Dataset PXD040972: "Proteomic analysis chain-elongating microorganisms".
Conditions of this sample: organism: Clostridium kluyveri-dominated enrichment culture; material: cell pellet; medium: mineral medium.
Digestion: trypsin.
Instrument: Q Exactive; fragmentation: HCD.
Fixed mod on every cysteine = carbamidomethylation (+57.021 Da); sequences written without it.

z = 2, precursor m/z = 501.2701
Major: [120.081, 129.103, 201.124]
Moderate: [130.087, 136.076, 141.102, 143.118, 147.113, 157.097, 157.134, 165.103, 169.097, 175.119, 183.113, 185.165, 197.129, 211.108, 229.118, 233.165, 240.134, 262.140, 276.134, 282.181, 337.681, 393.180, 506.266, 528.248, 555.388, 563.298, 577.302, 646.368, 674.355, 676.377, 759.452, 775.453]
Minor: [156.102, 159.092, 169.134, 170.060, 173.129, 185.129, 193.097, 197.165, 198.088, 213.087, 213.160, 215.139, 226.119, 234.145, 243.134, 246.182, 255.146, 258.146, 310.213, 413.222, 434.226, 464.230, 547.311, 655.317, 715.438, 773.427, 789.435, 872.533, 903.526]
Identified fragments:
- 201.12: a2
- 129.10: y1-H2O
- 674.36: y6
- 147.11: y1
- 229.12: b2
- 282.18: internal-PAL
- 130.09: y1-NH3
- 393.18: y3
- 337.68: y6^2
- 506.27: y4
- 577.30: y5
- 262.14: y2
- 211.11: b2-H2O
- 528.25: internal-PALMD
- 773.43: y7
- 413.22: internal-PALM
Best hit: EVVPALMDK - firm
Mods: none
Formula: C44H76N10O14S
Calculated monoisotopic mass: 1000.5263 Da
Error: -0.7 ppm
Cleavages seen: 7 of 8
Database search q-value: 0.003
Observed mass: 1000.526 Da
Stretches of unproven order: E1-V2